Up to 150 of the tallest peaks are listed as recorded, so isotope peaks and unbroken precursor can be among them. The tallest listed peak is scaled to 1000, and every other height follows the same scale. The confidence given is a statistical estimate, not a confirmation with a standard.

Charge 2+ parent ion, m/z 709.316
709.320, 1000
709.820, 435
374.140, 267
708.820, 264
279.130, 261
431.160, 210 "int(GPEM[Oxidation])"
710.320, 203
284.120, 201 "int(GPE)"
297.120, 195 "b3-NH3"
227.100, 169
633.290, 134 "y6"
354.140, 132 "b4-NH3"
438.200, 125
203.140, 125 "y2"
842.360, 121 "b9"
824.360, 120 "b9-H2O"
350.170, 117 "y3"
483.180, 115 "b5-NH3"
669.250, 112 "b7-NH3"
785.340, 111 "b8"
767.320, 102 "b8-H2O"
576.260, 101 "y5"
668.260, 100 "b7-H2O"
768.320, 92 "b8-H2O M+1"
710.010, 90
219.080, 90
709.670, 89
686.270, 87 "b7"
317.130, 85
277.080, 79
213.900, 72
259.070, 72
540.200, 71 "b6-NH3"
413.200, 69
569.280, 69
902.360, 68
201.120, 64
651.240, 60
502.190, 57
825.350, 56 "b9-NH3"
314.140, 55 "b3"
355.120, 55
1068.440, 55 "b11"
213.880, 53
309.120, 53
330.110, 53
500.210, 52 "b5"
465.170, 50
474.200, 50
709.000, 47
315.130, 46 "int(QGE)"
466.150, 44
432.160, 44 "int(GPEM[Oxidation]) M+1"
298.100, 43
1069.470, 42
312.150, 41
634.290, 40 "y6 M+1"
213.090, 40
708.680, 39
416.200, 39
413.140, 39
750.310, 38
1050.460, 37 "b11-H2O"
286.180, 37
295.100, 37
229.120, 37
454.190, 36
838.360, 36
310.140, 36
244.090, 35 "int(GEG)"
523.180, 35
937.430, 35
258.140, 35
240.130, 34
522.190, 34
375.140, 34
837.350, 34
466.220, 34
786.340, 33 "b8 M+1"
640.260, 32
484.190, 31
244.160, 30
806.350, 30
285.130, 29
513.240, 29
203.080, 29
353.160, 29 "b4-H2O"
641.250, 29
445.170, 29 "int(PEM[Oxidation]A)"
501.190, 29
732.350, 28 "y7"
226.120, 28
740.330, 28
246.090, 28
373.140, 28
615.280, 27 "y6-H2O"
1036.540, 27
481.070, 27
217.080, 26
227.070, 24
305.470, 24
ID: QGQGEGEVGPEM[Oxidation]AL [very high, 98%]
Modified residues: oxidation on M12
Calculated monoisotopic mass: 1416.6191 Da
Intensity explained: 34%
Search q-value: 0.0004
Species: Rattus norvegicus
Neutral mass: 1416.617 Da
Termini: one end was not made by the enzyme

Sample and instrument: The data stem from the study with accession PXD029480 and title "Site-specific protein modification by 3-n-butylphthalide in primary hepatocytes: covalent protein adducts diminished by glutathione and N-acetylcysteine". The specimen is from Rattus norvegicus. Proteolytic enzyme: trypsin. Source instrument: Q Exactive HF-X.